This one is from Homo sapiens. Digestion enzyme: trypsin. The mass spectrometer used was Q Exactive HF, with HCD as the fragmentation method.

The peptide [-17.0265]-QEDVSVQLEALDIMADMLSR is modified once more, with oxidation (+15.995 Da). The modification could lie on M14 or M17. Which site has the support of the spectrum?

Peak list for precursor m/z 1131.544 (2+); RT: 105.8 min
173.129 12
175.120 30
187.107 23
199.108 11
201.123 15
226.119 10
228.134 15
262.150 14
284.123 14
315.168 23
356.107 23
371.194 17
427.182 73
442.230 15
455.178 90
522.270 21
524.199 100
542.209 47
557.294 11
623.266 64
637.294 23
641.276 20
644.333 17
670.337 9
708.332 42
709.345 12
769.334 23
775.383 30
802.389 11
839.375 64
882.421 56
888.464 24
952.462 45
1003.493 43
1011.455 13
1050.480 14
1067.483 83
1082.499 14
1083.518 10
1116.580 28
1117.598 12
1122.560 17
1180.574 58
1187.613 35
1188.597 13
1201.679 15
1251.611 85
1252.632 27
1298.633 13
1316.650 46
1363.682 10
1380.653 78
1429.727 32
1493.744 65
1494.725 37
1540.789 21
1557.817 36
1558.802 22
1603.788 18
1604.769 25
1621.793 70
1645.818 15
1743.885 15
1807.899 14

The position is M17, as in [-17.0265]-QEDVSVQLEALDIMADM[+15.9949]LSR. The ions y4 at 522.270, y5 at 637.294 and y6 at 708.332 fit M17 and not M14.

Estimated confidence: high, 99%
Peaks accounted for:
175.120  y1
262.150  y2
522.270  y4
637.294  y5
708.332  y6
839.375  y7
952.462  y8
1067.483  y9
1180.574  y10
1251.611  y11
1380.653  y12
1493.744  y13
1621.793  y14
1807.899  y16
356.107  b3
455.178  b4
542.209  b5
641.276  b6
769.334  b7
882.421  b8
1011.455  b9
1082.499  b10
644.333  y6-CH4SO
888.464  y8-CH4SO
1003.493  y9-CH4SO
1187.613  y11-CH4SO
1316.650  y12-CH4SO
1429.727  y13-CH4SO
1603.788  y14-H2O
1604.769  y14-NH3
802.389  y14-H2O++
1743.885  y16-CH4SO
524.199  b5-H2O
623.266  b6-H2O
427.182  a4
173.129  LS-CO internal
187.107  VS internal
201.123  LS internal
228.134  VQ internal
315.168  SVQ internal
371.194  QLE internal
442.230  QLEA internal